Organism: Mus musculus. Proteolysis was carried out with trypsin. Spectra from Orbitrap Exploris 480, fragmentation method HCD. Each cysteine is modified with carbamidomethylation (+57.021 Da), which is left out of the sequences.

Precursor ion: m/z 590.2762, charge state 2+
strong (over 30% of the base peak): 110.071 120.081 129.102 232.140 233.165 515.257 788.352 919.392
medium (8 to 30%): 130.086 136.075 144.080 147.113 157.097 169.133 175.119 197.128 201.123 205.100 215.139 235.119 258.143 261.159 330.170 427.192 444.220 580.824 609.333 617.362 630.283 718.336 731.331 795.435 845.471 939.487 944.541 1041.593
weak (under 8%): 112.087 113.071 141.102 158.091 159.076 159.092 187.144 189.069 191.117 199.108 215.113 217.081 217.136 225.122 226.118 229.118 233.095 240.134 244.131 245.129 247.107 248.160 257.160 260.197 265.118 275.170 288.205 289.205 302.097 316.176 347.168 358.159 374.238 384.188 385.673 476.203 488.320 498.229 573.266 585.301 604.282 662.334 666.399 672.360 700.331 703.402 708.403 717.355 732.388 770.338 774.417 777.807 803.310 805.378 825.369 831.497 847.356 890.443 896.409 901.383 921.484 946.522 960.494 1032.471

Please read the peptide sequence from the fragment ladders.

With a charge of 2+, the precursor at m/z 590.2762 amounts to 1178.538 Da as a neutral molecule.

y series, reading in from the C-terminus, initial value water plus a proton (19.018):
y1 175.119: +156.101 = R
y2 232.140: +57.021 = G
y3 347.168: +115.028 = D
y4 444.220: +97.052 = P
y5 515.257: +71.037 = A
y6 630.283: +115.026 = D
y7 731.331: +101.048 = T
y8 788.352: +57.021 = G
y9 919.392: +131.040 = M
y10 1032.471: +113.079 = L/I
From the end of the y ladder to the whole peptide (MH+): 147.07 = F

The matched sequence, FLMGTDAPDGR, has a theoretical mass of 1178.539 Da. The ladders do not distinguish L from I.

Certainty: 99%
Fragment assignments:
120.081: imm. F
233.165: a_2+
232.140: y_2+
515.257: y_5+
919.392: y_9+
788.352: y_8+
261.159: b_2+
175.119: y_1+
444.220: y_4+
630.283: y_6+
427.192: y_4-NH3+
731.331: y_7+
217.081: int. TD
770.338: y_8-H2O+
901.383: y_9-H2O+
158.091: y_1-NH3+
217.136: int. LM-CO
347.168: y_3+
159.076: int. GT
1032.471: y_10+
189.069: int. MG
245.129: int. LM
215.113: y_2-NH3+
385.673: y_8-H2O++
112.087: imm. R-NH3
498.229: y_5-NH3+
Apparently also in the isolation window: HPVLDESLIR/2 at m/z 589.83, with b_2+ 235.119, y_2+ 288.205, y_4+ 488.320, y_5+ 617.362, y_6+ 732.388, y_7+ 845.471, y_8+ 944.541, y_9+ 1041.593